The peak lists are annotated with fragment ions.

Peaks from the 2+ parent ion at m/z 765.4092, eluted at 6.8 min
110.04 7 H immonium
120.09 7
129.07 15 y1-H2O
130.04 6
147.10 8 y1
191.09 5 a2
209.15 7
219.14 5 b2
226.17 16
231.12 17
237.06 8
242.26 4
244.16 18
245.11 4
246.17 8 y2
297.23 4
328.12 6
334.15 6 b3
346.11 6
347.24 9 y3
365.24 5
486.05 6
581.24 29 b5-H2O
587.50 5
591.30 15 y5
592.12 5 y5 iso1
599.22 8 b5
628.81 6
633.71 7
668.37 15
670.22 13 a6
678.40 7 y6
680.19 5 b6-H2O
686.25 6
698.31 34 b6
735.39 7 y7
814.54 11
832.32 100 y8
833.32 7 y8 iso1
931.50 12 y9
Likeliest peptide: FADKHVPGSPFTVK
Match confidence: very high
Mods: none
Error: +0.0 ppm
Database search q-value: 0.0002

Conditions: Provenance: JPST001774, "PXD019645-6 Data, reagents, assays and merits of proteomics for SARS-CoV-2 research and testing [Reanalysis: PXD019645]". Protease used: trypsin. Recorded on Orbitrap Fusion Lumos. MS2 resolution: low (0.5 m/z tolerance).